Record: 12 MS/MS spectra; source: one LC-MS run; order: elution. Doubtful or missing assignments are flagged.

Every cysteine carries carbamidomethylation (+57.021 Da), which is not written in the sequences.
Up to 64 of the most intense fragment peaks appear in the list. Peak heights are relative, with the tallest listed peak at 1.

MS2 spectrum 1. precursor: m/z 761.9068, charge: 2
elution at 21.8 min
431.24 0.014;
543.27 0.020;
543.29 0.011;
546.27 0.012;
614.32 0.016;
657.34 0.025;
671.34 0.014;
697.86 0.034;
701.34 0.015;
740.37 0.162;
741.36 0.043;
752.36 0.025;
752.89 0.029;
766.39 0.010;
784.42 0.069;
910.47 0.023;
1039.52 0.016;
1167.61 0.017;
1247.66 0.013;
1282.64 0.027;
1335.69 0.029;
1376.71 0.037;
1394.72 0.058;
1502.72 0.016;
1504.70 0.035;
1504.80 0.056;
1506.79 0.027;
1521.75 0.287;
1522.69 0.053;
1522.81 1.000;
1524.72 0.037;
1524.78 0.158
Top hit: KTENIDKVYGVEK
Assignment confidence: 0.90
Matched peaks:
| m/z | ion |
|---|---|
| 1394.72 | y12 |
| 697.86 | y12^2 |
| 701.34 | b6 |
| 1247.66 | b11 |
| 1376.71 | b12 |
| 1522.81 | precursor |

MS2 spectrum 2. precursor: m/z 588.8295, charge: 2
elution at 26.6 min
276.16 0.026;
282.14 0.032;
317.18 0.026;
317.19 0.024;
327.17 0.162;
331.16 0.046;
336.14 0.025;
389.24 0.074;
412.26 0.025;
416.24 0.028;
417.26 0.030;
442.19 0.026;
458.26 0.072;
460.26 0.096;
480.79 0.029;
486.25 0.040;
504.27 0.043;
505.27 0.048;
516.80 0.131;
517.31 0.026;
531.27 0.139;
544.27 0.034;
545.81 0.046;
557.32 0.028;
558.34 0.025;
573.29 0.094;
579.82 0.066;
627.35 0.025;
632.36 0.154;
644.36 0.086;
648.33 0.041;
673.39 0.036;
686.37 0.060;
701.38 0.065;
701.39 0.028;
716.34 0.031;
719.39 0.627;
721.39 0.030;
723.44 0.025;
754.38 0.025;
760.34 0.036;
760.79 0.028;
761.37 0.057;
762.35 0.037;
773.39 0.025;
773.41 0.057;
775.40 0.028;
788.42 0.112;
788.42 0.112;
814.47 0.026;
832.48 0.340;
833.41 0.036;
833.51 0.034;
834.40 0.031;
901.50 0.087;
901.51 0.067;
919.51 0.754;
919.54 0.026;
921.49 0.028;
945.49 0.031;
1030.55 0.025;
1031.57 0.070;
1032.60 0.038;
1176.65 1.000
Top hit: SGLSISKDIEK
Assignment confidence: 0.99
Matched peaks:
| m/z | ion |
|---|---|
| 276.16 | y2 |
| 389.24 | y3 |
| 504.27 | y4 |
| 632.36 | y5 |
| 719.39 | y6 |
| 832.48 | y7 |
| 919.51 | y8 |
| 460.26 | y8^2 |
| 1032.60 | y9 |
| 516.80 | y9^2 |
| 458.26 | b5 |
| 673.39 | b7 |
| 788.42 | b8 |
| 901.50 | b9 |
| 1030.55 | b10 |
| 486.25 | y4-H2O |
| 701.38 | y6-H2O |
| 814.47 | y7-H2O |
| 327.17 | b4-H2O |
| 579.82 | precursor-H2O^2 |
| 1176.65 | precursor |
| 331.16 | int SKD |

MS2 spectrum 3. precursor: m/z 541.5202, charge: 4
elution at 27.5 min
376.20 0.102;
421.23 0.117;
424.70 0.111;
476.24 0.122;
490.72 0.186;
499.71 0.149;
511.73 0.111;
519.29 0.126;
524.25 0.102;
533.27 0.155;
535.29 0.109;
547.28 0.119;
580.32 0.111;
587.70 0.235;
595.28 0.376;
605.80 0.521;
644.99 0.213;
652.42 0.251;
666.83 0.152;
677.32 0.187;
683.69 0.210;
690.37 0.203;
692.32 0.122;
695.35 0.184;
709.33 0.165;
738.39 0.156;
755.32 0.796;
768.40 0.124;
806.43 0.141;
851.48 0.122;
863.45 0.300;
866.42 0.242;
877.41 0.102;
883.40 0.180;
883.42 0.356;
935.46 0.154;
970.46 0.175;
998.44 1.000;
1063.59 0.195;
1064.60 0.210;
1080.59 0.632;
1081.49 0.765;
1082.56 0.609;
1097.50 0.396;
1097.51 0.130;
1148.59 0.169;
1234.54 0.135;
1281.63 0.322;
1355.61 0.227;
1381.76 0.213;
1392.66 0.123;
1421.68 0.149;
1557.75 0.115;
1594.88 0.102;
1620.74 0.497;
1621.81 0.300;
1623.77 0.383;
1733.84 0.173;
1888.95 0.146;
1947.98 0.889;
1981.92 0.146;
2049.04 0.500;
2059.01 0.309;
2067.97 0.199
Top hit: NTGRPLDQALVDKCEYQR
Assignment confidence: 0.99
Matched peaks:
| m/z | ion |
|---|---|
| 595.28 | y4 |
| 755.32 | y5 |
| 883.42 | y6 |
| 998.44 | y7 |
| 1097.50 | y8 |
| 605.80 | y9^2 |
| 1281.63 | y10 |
| 1947.98 | y16 |
| 2049.04 | y17 |
| 683.69 | y17^3 |
| 490.72 | y7-H2O^2 |
| 1392.66 | y11-NH3 |

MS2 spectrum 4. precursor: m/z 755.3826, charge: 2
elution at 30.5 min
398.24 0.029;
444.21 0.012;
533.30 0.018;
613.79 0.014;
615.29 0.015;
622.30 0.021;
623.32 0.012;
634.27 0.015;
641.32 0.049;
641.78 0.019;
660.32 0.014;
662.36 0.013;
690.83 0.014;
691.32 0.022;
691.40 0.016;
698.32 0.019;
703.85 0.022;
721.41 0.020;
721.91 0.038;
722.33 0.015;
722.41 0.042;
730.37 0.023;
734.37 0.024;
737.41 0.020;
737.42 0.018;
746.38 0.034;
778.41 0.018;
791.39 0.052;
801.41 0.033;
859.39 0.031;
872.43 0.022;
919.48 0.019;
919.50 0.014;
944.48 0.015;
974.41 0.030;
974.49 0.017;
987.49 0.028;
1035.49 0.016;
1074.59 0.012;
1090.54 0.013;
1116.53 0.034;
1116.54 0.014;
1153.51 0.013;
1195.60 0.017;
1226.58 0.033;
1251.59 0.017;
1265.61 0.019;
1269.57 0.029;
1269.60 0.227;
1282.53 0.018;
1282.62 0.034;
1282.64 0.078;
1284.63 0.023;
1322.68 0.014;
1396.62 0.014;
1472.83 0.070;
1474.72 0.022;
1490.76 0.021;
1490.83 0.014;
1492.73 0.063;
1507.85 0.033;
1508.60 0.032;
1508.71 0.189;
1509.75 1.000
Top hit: NISEFKEEISSAR
Assignment confidence: 0.90
Matched peaks:
| m/z | ion |
|---|---|
| 533.30 | y5 |
| 662.36 | y6 |
| 791.39 | y7 |
| 919.48 | y8 |
| 1195.60 | y10 |
| 1282.62 | y11 |
| 444.21 | b4 |
| 1090.54 | b9 |
| 1265.61 | y11-NH3 |
| 746.38 | precursor-H2O^2 |
| 1509.75 | precursor |

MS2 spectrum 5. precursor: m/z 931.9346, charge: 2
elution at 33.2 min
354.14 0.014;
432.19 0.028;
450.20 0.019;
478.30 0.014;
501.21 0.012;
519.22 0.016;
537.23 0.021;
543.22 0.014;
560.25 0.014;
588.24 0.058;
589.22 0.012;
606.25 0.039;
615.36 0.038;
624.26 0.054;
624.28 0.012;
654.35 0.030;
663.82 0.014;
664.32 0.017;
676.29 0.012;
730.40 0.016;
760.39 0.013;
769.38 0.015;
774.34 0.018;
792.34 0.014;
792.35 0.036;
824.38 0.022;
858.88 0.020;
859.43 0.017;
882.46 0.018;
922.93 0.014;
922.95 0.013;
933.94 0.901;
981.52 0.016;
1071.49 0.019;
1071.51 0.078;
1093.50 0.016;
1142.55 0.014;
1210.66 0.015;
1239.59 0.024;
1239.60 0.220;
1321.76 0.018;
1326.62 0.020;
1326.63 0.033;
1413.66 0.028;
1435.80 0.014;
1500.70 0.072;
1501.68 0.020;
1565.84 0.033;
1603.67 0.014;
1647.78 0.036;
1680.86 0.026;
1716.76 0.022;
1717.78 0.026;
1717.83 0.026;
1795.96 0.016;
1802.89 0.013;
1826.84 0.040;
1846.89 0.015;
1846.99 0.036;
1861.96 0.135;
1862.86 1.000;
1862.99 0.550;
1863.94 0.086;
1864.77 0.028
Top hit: GSAFSSSPAPDEDHFAIK
Assignment confidence: 0.99
Matched peaks:
| m/z | ion |
|---|---|
| 478.30 | y4 |
| 615.36 | y5 |
| 730.40 | y6 |
| 859.43 | y7 |
| 1071.51 | y9 |
| 1142.55 | y10 |
| 1239.60 | y11 |
| 1326.63 | y12 |
| 663.82 | y12^2 |
| 1413.66 | y13 |
| 1500.70 | y14 |
| 1647.78 | y15 |
| 824.38 | y15^2 |
| 450.20 | b5 |
| 537.23 | b6 |
| 624.26 | b7 |
| 792.35 | b9 |
| 1603.67 | b16 |
| 1716.76 | b17 |
| 858.88 | b17^2 |
| 432.19 | b5-H2O |
| 519.22 | b6-H2O |
| 606.25 | b7-H2O |
| 774.34 | b9-H2O |
| 922.93 | precursor-H2O^2 |
| 1862.86 | precursor |
| 664.32 | y12^2 iso1 |

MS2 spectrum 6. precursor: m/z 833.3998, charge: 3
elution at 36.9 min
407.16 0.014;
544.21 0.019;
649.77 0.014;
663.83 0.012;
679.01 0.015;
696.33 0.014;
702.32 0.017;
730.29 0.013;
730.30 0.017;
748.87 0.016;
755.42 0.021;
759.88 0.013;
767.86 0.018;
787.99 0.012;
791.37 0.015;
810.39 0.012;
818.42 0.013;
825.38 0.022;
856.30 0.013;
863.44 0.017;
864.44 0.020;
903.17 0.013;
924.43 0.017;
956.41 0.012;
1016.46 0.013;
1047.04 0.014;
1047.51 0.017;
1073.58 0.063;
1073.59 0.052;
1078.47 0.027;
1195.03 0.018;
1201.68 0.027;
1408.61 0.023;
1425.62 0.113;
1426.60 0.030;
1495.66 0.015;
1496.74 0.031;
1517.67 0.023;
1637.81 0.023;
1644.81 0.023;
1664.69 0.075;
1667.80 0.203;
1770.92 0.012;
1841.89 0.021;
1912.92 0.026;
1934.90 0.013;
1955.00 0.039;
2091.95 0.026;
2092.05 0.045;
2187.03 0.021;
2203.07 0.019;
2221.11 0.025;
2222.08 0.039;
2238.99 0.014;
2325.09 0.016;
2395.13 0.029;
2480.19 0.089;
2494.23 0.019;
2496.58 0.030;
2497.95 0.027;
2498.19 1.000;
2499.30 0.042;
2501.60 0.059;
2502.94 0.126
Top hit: NYEHWLHDSDKPIMSHTLFK
Assignment confidence: 0.90
Matched peaks:
| m/z | ion |
|---|---|
| 863.44 | y7 |
| 1073.58 | y9 |
| 1201.68 | y10 |
| 759.88 | y13^2 |
| 1955.00 | y16 |
| 2092.05 | y17 |
| 2221.11 | y18 |
| 407.16 | b3 |
| 544.21 | b4 |
| 730.30 | b5 |
| 1425.62 | b11 |
| 2091.95 | b17 |
| 1637.81 | y14-H2O |
| 2203.07 | y18-H2O |
| 825.38 | b6-H2O |
| 1408.61 | b11-NH3 |
| 2187.03 | b18-H2O |
| 2498.19 | precursor |

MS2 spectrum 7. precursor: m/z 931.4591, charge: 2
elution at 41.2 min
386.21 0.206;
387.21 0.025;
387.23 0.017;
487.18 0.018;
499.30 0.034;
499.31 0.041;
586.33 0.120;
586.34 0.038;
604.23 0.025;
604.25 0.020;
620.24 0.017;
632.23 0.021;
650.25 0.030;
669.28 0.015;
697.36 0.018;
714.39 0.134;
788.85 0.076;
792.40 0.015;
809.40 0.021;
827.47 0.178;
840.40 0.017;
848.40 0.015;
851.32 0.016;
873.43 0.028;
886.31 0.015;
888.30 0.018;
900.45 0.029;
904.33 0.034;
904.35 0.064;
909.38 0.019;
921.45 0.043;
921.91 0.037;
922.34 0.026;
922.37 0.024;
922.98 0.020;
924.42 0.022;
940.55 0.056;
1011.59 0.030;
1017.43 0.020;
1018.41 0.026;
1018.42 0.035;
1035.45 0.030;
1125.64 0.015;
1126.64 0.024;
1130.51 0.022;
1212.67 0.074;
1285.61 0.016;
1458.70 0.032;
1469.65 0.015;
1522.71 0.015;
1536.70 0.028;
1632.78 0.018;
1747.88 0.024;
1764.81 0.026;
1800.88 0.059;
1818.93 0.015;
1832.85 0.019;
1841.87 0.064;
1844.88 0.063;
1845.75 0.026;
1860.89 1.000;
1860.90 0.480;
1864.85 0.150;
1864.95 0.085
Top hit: EQNDYSNAILQSIPNR
Assignment confidence: 0.99
Matched peaks:
| m/z | ion |
|---|---|
| 386.21 | y3 |
| 499.30 | y4 |
| 586.33 | y5 |
| 714.39 | y6 |
| 827.47 | y7 |
| 940.55 | y8 |
| 1011.59 | y9 |
| 1125.64 | y10 |
| 1212.67 | y11 |
| 487.18 | b4 |
| 650.25 | b5 |
| 851.32 | b7 |
| 922.34 | b8 |
| 1035.45 | b9 |
| 697.36 | y6-NH3 |
| 632.23 | b5-H2O |
| 904.35 | b8-H2O |
| 1017.43 | b9-H2O |
| 1018.41 | b9-NH3 |
| 1130.51 | b10-H2O |
| 1458.70 | b13-H2O |

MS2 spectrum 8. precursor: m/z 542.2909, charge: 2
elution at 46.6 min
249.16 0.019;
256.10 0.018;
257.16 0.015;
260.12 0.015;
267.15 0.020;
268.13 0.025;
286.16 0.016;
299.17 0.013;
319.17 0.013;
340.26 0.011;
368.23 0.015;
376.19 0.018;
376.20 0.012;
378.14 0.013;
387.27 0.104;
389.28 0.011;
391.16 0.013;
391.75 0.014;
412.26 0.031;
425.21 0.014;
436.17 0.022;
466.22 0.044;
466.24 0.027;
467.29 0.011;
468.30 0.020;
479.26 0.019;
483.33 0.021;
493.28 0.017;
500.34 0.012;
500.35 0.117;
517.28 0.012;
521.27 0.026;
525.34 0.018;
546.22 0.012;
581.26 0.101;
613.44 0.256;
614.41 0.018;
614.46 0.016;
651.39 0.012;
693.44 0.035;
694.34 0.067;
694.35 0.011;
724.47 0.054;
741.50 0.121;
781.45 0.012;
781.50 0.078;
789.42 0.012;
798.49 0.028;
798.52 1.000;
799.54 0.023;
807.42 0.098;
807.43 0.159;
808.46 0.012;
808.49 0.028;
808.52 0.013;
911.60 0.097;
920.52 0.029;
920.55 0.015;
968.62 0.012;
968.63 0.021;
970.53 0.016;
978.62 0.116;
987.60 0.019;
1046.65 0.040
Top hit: YILIDFDGK
Assignment confidence: 0.90
Matched peaks:
| m/z | ion |
|---|---|
| 466.22 | y4 |
| 581.26 | y5 |
| 694.34 | y6 |
| 807.43 | y7 |
| 920.52 | y8 |
| 789.42 | y7-H2O |
| 249.16 | a2 |
Likely interfering peptide: NGIGQLLLVR, 2+, precursor 541.84. Ions: y3 387.27, y4 500.35, y5 613.44, y6 741.50, y7 798.52, y8 911.60

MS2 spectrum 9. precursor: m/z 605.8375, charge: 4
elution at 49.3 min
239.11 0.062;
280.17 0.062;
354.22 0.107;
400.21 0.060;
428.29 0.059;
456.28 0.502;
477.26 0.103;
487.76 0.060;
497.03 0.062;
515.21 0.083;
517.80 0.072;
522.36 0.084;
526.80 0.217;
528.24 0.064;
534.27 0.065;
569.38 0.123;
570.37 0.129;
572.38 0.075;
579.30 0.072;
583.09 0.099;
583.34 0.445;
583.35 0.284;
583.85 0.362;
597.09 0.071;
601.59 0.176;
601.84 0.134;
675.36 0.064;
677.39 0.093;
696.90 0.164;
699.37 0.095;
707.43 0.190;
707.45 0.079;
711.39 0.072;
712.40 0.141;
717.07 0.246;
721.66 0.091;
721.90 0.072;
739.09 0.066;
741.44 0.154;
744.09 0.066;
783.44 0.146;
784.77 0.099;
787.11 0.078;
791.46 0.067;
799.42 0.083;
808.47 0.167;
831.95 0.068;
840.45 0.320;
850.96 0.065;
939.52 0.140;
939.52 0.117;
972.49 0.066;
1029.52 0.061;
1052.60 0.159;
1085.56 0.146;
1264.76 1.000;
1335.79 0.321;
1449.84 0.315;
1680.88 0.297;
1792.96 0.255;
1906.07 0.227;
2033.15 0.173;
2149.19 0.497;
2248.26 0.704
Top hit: ATVDKILDDGGAVILMTHLGRPK
Assignment confidence: 0.99
Matched peaks:
| m/z | ion |
|---|---|
| 570.37 | y5 |
| 707.43 | y6 |
| 354.22 | y6^2 |
| 808.47 | y7 |
| 939.52 | y8 |
| 1052.60 | y9 |
| 526.80 | y9^2 |
| 583.35 | y10^2 |
| 1264.76 | y11 |
| 1335.79 | y12 |
| 696.90 | y13^2 |
| 1449.84 | y14 |
| 840.45 | y16^2 |
| 1792.96 | y17 |
| 1906.07 | y18 |
| 2149.19 | y20 |
| 717.07 | y20^3 |
| 2248.26 | y21 |
| 741.44 | b7 |
| 1085.56 | b11 |
| 791.46 | y7-NH3 |
| 517.80 | y9-H2O^2 |
| 831.95 | y16-NH3^2 |
| 477.26 | b9-H2O^2 |
| 534.27 | b11-H2O^2 |
| 601.59 | precursor-NH3^4 |
| 239.11 | int TH |
| 456.28 | int VDKI |
| 583.85 | y10^2 iso1 |

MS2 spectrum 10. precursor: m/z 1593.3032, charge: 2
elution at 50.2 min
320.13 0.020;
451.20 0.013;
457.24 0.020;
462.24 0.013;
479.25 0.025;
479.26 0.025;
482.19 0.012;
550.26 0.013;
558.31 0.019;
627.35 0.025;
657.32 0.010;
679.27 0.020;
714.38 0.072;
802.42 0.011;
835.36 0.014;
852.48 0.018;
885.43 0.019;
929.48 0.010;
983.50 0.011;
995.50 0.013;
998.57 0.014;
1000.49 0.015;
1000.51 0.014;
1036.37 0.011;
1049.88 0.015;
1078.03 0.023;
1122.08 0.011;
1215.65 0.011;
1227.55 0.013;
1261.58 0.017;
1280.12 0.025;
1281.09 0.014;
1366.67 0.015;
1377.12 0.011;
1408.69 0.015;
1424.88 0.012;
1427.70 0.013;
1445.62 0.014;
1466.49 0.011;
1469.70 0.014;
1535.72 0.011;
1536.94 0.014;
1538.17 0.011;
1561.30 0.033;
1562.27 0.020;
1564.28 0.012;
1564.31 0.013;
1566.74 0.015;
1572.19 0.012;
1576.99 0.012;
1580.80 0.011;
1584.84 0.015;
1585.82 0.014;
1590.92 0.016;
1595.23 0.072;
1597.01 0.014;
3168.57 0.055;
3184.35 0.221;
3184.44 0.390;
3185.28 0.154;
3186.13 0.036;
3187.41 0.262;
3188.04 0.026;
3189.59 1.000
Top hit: VNKDVASPTIM[Oxidation]GLDSNNLSNVAYSSIFANK
Assignment confidence: 0.60
Matched peaks:
| m/z | ion |
|---|---|
| 479.26 | y4 |
| 929.48 | y8 |
| 1000.51 | y9 |
| 1280.12 | y24^2 |
| 457.24 | b4 |
| 627.35 | b6 |
| 714.38 | b7 |
| 1427.70 | b27^2 |
| 462.24 | y4-NH3 |
| 1561.30 | precursor-CH4SO^2 |

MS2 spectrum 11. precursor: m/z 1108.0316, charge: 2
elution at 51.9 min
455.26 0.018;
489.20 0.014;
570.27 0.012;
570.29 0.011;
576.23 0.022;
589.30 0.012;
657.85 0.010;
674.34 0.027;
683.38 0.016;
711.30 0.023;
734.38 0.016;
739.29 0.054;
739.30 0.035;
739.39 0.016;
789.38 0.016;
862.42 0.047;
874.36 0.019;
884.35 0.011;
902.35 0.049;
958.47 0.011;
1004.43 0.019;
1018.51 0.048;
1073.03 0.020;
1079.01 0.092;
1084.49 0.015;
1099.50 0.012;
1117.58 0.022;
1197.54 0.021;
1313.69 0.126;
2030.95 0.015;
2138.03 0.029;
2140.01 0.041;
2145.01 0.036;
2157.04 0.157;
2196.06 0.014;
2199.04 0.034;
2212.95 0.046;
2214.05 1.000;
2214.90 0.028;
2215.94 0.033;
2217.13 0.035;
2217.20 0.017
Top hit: SPEFDYYPVVGVSWTQANR
Assignment confidence: 0.90
Matched peaks:
| m/z | ion |
|---|---|
| 589.30 | y5 |
| 862.42 | y7 |
| 1018.51 | y9 |
| 1117.58 | y10 |
| 1313.69 | y12 |
| 2030.95 | y17 |
| 576.23 | b5 |
| 739.29 | b6 |
| 902.35 | b7 |
| 1197.54 | b10 |
| 884.35 | b7-H2O |
| 874.36 | a7 |

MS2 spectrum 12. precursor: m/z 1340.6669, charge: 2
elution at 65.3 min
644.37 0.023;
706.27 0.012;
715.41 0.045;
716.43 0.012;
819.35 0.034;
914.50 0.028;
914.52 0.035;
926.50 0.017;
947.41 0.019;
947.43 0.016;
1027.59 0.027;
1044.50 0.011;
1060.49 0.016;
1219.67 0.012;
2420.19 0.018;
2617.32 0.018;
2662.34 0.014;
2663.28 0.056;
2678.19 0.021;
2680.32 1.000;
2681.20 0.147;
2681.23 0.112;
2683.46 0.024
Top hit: LM[Oxidation]TDNDIQLDYTDVLAQAEQLVR
Assignment confidence: 0.90
Matched peaks:
| m/z | ion |
|---|---|
| 644.37 | y5 |
| 715.41 | y6 |
| 914.50 | y8 |
| 1027.59 | y9 |
| 2420.19 | y21 |
| 706.27 | b6 |
| 819.35 | b7 |
| 947.41 | b8 |
| 1060.49 | b9 |
| 2680.32 | precursor |

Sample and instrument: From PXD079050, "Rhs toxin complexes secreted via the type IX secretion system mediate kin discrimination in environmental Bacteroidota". Biological source: Chryseobacterium nematophagum. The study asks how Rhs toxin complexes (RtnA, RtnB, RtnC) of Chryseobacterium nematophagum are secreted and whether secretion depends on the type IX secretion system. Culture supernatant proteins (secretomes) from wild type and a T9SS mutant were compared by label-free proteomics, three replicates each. Recorded for this sample: material: culture supernatant (secreted proteins); time: overnight culture; extract: TCA precipitation. Enzymatic digestion was performed using trypsin. Spectrometer: timsTOF HT.